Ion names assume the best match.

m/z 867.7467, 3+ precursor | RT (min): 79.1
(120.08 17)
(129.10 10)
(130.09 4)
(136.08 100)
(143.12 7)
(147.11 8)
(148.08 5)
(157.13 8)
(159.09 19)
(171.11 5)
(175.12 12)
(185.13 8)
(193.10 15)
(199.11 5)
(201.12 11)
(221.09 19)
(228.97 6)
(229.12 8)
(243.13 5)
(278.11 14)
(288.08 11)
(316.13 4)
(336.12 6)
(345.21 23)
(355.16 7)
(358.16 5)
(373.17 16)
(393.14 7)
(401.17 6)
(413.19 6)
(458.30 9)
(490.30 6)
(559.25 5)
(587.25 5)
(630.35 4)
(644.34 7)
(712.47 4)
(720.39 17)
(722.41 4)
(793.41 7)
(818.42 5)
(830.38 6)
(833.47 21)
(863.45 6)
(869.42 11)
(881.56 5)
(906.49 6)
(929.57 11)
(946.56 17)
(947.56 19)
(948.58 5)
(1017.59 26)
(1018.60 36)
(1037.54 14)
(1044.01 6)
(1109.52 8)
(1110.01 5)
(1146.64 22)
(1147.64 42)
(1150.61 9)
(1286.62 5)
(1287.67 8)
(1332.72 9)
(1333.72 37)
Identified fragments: 175.12 y1; 630.35 y5; 863.45 y14(2+); 1044.01 y17(2+); 1109.52 y18(2+); 185.13 b2; 157.13 a2; 120.08 Imm-F
Peptide: ALAQMDMDSMINLMMKFAE(+14.02)LQR
How sure: 0.20
Other candidates: ALAQMDMDSMINLMMK(+14.02)FAELQR - 0.15; something unlisted - 0.65
The fragments leave the site open.
Neutral mass: 2600.218 Da

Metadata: Conditions of this sample: organism: Metallosphaera javensis; material: whole cells; treatment: none (host monoculture). The protease here was trypsin. Precursors were fragmented using HCD; instrument: Orbitrap Exploris 480.